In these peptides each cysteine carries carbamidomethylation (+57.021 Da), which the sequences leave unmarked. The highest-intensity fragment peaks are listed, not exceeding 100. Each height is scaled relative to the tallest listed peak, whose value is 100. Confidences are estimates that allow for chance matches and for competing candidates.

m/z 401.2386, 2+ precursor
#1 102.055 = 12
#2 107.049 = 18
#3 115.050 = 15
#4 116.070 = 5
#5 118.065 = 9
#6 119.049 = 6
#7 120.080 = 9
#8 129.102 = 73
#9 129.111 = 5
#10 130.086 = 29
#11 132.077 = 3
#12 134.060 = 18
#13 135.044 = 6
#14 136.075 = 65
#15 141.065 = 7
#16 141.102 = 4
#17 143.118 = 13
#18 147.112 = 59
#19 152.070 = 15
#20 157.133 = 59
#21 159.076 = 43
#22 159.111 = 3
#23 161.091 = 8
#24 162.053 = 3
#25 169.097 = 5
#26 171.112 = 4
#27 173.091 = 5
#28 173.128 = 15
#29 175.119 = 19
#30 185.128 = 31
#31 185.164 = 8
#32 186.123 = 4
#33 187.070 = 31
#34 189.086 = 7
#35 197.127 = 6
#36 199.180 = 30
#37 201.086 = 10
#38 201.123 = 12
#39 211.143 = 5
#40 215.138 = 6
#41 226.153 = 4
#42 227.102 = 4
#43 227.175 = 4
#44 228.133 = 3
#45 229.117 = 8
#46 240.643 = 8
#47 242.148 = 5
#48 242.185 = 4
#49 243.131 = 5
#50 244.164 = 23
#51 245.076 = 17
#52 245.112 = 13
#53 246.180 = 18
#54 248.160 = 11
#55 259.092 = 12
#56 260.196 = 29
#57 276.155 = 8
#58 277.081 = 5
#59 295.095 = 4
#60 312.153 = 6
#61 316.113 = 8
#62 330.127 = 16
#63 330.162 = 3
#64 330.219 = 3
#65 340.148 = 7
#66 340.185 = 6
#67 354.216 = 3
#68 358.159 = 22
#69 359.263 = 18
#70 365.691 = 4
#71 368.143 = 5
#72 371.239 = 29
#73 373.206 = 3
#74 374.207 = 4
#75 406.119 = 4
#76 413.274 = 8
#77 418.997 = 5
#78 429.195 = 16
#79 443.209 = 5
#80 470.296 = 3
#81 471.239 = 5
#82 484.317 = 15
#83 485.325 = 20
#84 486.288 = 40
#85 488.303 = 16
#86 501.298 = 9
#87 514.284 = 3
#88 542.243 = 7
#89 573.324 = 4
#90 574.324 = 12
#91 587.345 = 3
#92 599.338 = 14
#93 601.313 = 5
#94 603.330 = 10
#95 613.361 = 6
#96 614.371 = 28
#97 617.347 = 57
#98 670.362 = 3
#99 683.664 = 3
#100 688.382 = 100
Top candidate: LAEEVLK
Match probability: 0.99
Modified residues: none; Elemental formula: C36H64N8O12; Monoisotopic mass: 800.4644 Da; Precursor mass error: -2.1 ppm; Cleavages seen: 6 of 6; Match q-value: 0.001; Precursor neutral mass: 800.463 Da
Matched peaks: 688.38 [y6], 129.10 [y1-H2O], 157.13 [a2], 147.11 [y1], 617.35 [y5], 185.13 [b2], 260.20 [y2], 130.09 [y1-NH3], 358.16 [internal EEV], 359.26 [y3], 330.13 [internal AEE], 488.30 [y4], 599.34 [y5-H2O], 102.06 [E immonium], 340.15 [internal EEV-H2O], 471.24 [internal EEVL], 443.21 [b4], 242.19 [y2-H2O], 470.30 [y4-H2O]
Probably co-isolated: DAELPVR/2 at m/z 400.22, with 175.12 [y1], 187.07 [b2], 316.11 [b3], 371.24 [y3], 429.20 [b4], 613.36 [y5]

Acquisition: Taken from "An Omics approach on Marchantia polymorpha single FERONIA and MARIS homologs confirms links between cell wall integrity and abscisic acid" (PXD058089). The sample material stems from Marchantia polymorpha. Experimental condition: run type: fraction series; material: thallus with rhizoids; pooled conditions: Tak-1, Tak-2, Mpfer-1, Mpmri-1; extract: strong cation exchange fractionation; fraction: SCX fraction 5. Proteolysis: trypsin. Data were collected with HCD fragmentation on Q Exactive Plus.